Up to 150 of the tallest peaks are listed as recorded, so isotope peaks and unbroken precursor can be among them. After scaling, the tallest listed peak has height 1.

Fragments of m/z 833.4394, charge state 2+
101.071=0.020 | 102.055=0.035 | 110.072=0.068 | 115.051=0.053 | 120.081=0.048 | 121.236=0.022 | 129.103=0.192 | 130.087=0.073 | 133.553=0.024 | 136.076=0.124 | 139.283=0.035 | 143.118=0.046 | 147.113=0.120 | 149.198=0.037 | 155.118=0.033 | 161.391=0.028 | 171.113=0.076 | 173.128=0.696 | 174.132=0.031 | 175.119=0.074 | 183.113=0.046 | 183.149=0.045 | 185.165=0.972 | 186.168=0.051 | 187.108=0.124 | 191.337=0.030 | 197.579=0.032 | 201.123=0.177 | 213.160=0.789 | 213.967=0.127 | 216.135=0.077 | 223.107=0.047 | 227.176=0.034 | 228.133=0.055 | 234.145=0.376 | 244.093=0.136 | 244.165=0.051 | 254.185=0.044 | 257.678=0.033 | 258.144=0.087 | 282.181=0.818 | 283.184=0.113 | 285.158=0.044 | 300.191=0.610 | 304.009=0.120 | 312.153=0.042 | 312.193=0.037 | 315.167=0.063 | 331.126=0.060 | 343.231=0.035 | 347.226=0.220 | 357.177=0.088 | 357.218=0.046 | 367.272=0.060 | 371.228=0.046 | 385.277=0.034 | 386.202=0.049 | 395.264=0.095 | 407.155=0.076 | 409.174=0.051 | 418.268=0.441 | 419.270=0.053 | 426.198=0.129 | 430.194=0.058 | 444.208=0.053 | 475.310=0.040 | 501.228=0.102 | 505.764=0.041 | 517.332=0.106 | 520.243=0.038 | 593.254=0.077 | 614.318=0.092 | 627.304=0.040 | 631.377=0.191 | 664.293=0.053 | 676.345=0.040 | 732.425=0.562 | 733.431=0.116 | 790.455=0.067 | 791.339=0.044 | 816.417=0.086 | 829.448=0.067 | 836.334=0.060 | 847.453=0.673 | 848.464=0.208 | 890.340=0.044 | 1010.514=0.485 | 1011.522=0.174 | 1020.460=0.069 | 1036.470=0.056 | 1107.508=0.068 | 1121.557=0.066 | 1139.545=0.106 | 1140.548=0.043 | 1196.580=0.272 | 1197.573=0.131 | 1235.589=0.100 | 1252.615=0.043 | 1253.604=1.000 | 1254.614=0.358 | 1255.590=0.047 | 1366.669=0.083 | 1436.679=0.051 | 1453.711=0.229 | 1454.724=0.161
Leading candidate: IVSIGGEYN(deam)TNVALSK
ID confidence: very strong
Chemical formula: C73H120N18O26; Matched intensity: 80%; Backbone bonds with an ion: 13 of 15
Annotated peaks: imm E at 102.055, internal GG at 115.051, y1-H2O at 129.103, y1-NH3 at 130.087, imm Y at 136.076, internal IG-CO at 143.118, y1 at 147.113, internal IG at 171.113, internal SI-CO at 173.128, internal SI-CO 13C at 174.132, internal SI-H2O at 183.113, a2 at 185.165, a2 13C at 186.168, internal VS at 187.108, internal SI at 201.123, b2 at 213.160, y2-H2O at 216.135, internal IGG at 228.133, y2 at 234.145, internal GGE at 244.093, internal SIG at 258.144, b3-H2O at 282.181, b3-H2O 13C at 283.184, b3 at 300.191, internal TNV at 315.167, internal N(deam)TN at 331.126, y3 at 347.226, internal IGGE at 357.177, internal VALS at 371.228, internal TNVA at 386.202, b4-H2O at 395.264, internal GGEY at 407.155, y4 at 418.268, y4 13C at 419.270, internal N(deam)TNV at 430.194, y9²⁺ at 505.764, y5 at 517.332, y12²⁺ at 627.304, y6 at 631.377, y7 at 732.425, y7 13C at 733.431, y8-H2O at 829.448, y8 at 847.453, y9 at 1010.514, y9 13C at 1011.522, y10-H2O at 1121.557, y11 at 1196.580, y11 13C at 1197.573, y12-H2O at 1235.589, y12 at 1253.604, y12 13C at 1254.614, y14-NH3 at 1436.679, y14 at 1453.711, y14 13C at 1454.724

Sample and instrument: Organism(s): Helicobacter cinaedi CCUG 18818 = ATCC BAA-847. Enzymatic digestion was performed using trypsin. The mass spectrometer was Q Exactive HF.